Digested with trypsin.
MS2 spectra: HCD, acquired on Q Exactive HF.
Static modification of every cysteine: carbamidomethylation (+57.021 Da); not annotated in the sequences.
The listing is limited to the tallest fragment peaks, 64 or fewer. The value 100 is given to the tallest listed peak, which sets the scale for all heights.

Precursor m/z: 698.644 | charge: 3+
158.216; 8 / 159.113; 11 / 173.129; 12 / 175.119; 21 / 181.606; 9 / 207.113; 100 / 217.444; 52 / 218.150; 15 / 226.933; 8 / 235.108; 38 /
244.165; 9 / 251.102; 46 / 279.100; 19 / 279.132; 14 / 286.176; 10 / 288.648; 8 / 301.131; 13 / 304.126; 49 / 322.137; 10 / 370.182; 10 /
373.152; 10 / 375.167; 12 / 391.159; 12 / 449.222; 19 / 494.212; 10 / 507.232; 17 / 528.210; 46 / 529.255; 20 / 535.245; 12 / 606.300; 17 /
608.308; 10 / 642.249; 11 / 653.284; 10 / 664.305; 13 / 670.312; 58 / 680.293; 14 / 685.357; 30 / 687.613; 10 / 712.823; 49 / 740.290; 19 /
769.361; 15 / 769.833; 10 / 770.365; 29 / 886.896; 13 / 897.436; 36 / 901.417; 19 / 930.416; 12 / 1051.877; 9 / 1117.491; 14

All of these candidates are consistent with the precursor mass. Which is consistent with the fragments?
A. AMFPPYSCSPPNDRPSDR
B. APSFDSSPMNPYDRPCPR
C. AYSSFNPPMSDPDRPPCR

The answer is C, AYSSFNPPMSDPDRPPCR.

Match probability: 99%
Matched peaks:
207.113	a2
712.823	y12++
304.126	b3-H2O
251.102	YS internal
528.210	PPMSD internal
235.108	b2
897.436	y7
685.357	y5
175.119	y1
529.255	y4
449.222	y7++
664.305	y11++
886.896	y15++
391.159	b4-H2O
930.416	y16++
322.137	b3